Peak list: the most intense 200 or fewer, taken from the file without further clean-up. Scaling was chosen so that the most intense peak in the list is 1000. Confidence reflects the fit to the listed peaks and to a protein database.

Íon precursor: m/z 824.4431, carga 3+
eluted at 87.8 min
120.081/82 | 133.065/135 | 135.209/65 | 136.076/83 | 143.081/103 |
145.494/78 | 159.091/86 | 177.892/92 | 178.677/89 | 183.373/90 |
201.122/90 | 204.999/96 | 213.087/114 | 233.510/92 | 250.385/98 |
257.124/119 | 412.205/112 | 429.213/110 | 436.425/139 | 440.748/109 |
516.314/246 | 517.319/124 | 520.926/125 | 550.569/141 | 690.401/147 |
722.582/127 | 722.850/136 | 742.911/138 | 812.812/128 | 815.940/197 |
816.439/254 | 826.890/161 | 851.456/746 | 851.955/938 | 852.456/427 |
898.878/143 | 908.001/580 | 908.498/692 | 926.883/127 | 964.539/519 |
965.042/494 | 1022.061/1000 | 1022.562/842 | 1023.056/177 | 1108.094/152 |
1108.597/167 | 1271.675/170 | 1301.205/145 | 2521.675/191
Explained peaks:
- y4, 516.314
- y14++, 815.940
- y15++, 851.456
- y16++, 908.001
- y17++, 964.539
- y18++, 1022.061
- y20++, 1108.094
- b2, 143.081
- b3, 257.124
- b5, 429.213
- internal PD, 213.087
- imm F, 120.081
- y4 13C, 517.319
- y14++ 13C, 816.439
- y15++ 13C, 851.955
- y15++ 13C2, 852.456
- y16++ 13C, 908.498
- y17++ 13C, 965.042
- y18++ 13C, 1022.562
- y18++ 13C2, 1023.056
- y20++ 13C, 1108.597
Sequence: AANTADLIAFGRPFIANPDLVER, 90%
Chemical formula: C111H175N31O33 | Theoretical neutral mass: 2470.2969 Da | Mass error: +4.3 ppm | Matched intensity: 71% | Bond coverage: 8 of 22 | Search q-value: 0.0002 | Neutral mass: 2470.307 Da | Order not shown by the fragments: T4-A5, F10-D19, L20-R23

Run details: This sample is of Candidatus Thiodictyon syntrophicum str. Cad16 origin. Experimental condition: strain: Cad16T; genome: GCA_002813775.1; material: cells from in situ dialysis bag culture; medium: autotrophic Pfennig's medium II; setting: Lake Cadagno chemocline, in situ. Digestion enzyme: trypsin. Mass spectrometer: Q Exactive. Fragmentation method: HCD.